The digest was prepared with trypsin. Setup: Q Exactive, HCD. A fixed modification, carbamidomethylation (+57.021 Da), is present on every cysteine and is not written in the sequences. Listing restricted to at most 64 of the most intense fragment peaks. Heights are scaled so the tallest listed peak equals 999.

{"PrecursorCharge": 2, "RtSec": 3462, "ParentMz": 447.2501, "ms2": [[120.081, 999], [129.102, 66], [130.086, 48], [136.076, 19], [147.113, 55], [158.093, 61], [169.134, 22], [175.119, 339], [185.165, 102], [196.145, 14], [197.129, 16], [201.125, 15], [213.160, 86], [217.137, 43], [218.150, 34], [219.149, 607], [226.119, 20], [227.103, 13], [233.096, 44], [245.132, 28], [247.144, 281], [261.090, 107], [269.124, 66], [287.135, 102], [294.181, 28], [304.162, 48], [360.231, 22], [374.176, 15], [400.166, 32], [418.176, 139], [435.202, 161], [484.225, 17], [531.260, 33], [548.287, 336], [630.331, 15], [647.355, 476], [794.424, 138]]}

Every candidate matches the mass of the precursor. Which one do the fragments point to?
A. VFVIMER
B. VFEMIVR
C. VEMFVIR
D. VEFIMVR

A - VFVIMER.

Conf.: 99%
Ions assigned: 175.12 = y1, 304.16 = y2, 435.20 = y3, 548.29 = y4, 647.36 = y5, 794.42 = y6, 247.14 = b2, 158.09 = y1-NH3, 287.14 = y2-NH3, 418.18 = y3-NH3, 531.26 = y4-NH3, 630.33 = y5-NH3, 219.15 = a2, 185.17 = internal VI-CO, 213.16 = internal VI, 217.14 = internal IM-CO, 233.10 = internal ME-CO, 245.13 = internal IM, 261.09 = internal ME, 360.23 = internal FVI, 374.18 = internal IME, 120.08 = imm. F